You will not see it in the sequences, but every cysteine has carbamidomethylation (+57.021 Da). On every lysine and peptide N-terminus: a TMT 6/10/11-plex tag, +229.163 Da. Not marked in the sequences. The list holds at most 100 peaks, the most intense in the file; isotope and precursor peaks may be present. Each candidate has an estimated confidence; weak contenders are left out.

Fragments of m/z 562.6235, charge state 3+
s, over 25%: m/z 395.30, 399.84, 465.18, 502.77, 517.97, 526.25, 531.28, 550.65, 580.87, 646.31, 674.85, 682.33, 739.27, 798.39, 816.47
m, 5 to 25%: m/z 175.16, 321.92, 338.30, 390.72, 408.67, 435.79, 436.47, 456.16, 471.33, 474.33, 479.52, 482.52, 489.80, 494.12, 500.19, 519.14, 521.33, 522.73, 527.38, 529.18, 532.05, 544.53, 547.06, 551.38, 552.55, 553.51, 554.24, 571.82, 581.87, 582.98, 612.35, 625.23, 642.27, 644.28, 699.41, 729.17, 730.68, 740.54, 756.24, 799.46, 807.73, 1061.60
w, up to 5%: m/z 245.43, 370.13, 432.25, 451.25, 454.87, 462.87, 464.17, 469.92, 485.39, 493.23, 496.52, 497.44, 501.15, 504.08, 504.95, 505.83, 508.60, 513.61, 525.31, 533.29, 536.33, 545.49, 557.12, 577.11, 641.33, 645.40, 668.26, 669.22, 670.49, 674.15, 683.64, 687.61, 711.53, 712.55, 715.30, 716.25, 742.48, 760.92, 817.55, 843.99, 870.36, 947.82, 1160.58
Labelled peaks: 175.16 y1+, 338.30 y2+, 395.30 y3+, 526.25 y4+, 625.23 y5+, 682.33 y6+, 739.27 y7+, 870.36 y8+, 435.79 y8++, 479.52 y9++, 529.18 b3+, 642.27 b4+, 816.47 b6+, 474.33 b7++, 502.77 b8++, 1061.60 b9+, 531.28 b9++, 1160.58 b10+, 580.87 b10++, 646.31 b11++, 674.85 b12++, 756.24 b13++, 798.39 b6-H2O+, 465.18 b7-H2O++, 527.38 y4+ iso1, 799.46 b6-H2O+ iso1, 817.55 b6+ iso1
Plausible peptides: {"LDALSSMGGVMGYR": "confident, 99%"}
PTMs: only the fixed ones | Formula: C69[13C]4H121N18[15N]O22S2 | Calculated monoisotopic mass: 1684.8480 Da | Error: +0.4 ppm | Share of listed intensity explained: 64% | Cleavages seen: 11 of 13 | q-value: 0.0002 | Protein match: NAD(P) transhydrogenase, mitochondrial (PAPYR_8461, B0F474) | Location: 668-681 | Taxon: Paratrimastix pyriformis | Order taken from the database: L1-A3

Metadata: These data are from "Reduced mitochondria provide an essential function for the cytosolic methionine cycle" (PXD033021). The sample was sourced from Paratrimastix pyriformis. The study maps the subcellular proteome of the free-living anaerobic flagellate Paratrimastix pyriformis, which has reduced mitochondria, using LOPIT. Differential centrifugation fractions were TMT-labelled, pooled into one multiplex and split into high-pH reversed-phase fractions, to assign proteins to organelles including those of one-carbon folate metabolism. Conditions of this sample: material: cells; tmt channels: differential centrifugation subcellular fractions (LOPIT). Proteins were proteolysed with trypsin. MS instrument: Orbitrap Fusion | fragmentation: CID. Fragment m/z values are accurate only to about 0.5.